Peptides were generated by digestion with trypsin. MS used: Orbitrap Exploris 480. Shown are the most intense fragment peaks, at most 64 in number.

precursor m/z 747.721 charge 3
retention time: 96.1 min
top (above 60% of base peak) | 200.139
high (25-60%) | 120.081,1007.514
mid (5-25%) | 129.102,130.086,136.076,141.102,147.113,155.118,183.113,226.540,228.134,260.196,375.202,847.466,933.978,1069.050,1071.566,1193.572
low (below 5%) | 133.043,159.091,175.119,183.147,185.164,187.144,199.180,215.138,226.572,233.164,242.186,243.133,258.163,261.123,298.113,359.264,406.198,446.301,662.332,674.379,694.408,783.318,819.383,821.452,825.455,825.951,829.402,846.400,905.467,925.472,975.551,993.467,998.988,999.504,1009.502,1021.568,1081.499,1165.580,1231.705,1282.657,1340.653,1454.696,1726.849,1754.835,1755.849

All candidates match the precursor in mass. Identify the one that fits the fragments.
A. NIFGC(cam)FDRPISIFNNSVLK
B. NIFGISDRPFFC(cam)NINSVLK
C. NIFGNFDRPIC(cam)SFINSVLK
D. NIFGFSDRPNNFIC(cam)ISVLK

A
b and y ions matched to peaks: 15 for A, 10 for B, 9 for C and 9 for D.

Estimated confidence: very high, 99%
Marked peaks: 120.081 = Imm-F | 129.102 = y1-H2O | 130.086 = y1-NH3 | 133.043 = Imm-C(cam) | 147.113 = y1 | 200.139 = a2 | 215.138 = y4-NH3^2+ | 228.134 = b2 | 242.186 = y2-H2O | 260.196 = y2 | 359.264 = y3 | 375.202 = b3 | 446.301 = y4 | 674.379 = y6 | 694.408 = y12^2+ | 821.452 = y7 | 825.455 = y14^2+ | 825.951 = y14^2+ isotope | 905.467 = y15^2+ | 925.472 = y16-NH3^2+ | 933.978 = y16^2+ | 1007.514 = y17^2+ | 1021.568 = y9 | 1231.705 = y11